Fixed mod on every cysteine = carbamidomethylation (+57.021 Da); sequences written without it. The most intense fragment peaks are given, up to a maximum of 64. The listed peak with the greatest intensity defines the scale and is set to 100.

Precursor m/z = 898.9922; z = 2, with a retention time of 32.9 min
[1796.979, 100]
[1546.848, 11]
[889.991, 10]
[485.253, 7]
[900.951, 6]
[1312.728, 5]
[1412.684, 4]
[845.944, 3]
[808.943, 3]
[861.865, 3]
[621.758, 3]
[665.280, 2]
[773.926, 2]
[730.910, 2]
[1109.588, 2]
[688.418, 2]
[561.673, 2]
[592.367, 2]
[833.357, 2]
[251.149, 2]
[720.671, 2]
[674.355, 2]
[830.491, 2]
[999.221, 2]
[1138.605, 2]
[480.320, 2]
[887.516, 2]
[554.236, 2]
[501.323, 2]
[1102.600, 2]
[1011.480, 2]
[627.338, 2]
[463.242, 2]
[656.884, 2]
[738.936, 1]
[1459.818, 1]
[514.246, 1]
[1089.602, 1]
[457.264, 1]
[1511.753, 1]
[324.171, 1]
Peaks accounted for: 688.418 y(6), 887.516 y(8), 656.884 y(12)++, 1459.818 y(13), 1546.848 y(14), 773.926 y(14)++, 251.149 b(2), 485.253 b(4), 1109.588 b(10), 889.991 precursor-H2O++
Best candidate: HLSFPTNIQAPAVVFR
Confidence in the match: 80%
Neutral mass: 1795.970 Da

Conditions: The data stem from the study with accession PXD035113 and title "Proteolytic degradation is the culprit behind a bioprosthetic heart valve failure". Sampled organism(s): Homo sapiens. The proteins underwent trypsin digestion. Measurements were performed with maXis as the instrument.